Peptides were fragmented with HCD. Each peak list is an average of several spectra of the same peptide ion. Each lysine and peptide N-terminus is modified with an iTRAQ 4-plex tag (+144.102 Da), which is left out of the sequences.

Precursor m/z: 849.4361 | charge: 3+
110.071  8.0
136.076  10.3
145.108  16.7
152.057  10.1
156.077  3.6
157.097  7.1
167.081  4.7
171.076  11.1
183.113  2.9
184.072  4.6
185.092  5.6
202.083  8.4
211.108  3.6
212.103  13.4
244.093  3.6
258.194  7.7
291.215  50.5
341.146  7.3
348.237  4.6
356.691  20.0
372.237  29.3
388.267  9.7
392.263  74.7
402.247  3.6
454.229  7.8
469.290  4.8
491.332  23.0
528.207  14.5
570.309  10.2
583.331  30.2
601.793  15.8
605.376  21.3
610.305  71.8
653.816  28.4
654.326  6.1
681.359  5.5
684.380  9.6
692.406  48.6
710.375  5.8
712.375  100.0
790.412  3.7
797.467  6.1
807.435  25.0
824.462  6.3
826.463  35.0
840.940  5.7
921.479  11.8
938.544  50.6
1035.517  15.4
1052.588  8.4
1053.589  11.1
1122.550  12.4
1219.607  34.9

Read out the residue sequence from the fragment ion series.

With m/z 849.4361 and charge 3+, the precursor has a neutral mass of 2545.286 Da.

The y ions, taken from the C-terminus, build up from water plus a proton (19.018):
y1 291.215: +272.197 = K(+144.10)
y2 392.263: +101.048 = T
y3 491.332: +99.069 = V
y4 605.376: +114.044 = N
y5 692.406: +87.030 = S
y6 807.435: +115.029 = D
y7 921.479: +114.044 = N
y8 1035.517: +114.038 = N
y9 1122.550: +87.033 = S
y10 1219.607: +97.057 = P
Whole peptide (MH+) minus the last y ion: 1326.69 = unidentified residues

b fragments, read from the N-terminus, starting with one proton (1.007):
b1 258.194: +257.187 = L/I with the terminal +144.10
b2 372.237: +114.043 = N
b3 469.290: +97.053 = P
b4 583.331: +114.041 = N
b5 712.375: +129.044 = E
b7 938.544: +226.169 = possibly L/I + L/I
b8 1052.588: +114.044 = N

b 1052.588 plus y 1219.607 differs from the neutral mass plus two protons by 275.11 = a gap that may be M(+15.99) + Q (this step gives no order)

These steps get as far as LNPNE(226.169 Da)N(275.11 Da)PSNNDSNVTK, leaving the gaps open. Mass does not tell L from I, so L stands for either.

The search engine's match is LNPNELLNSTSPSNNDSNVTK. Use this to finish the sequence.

The gap of 226.169 is LL, calculated 226.168.
The gap of 275.11 is STS, calculated 275.112.
Total: 2545.286 Da calculated, 2545.286 Da from the precursor.

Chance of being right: 0.99
Fragment assignments: 712.375 -> b5, 392.263 -> y2, 610.305 -> y10(2+), 938.544 -> b7, 291.215 -> y1, 692.406 -> y5, 1219.607 -> y10, 583.331 -> b4, 372.237 -> b2, 653.816 -> y11(2+), 807.435 -> y6, 491.332 -> y3, 605.376 -> y4, 145.108 -> intact tag, 601.793 -> y10-17(2+), 1035.517 -> y8, 528.207 -> int(PSNND), 212.103 -> int(NP), 1122.550 -> y9, 921.479 -> y7, 1053.589 -> b8 M+1, 684.380 -> a5, 202.083 -> int(NS), 1052.588 -> b8, 454.229 -> int(PNEL), 258.194 -> b1, 341.146 -> int(PNE), 157.097 -> int(SP-28), 654.326 -> y11(2+) M+1, 185.092 -> int(SP), 681.359 -> int(PNELLN), 469.290 -> b3, 167.081 -> int(SP-18), 184.072 -> int(NS-18), 790.412 -> y6-17, 244.093 -> int(NE)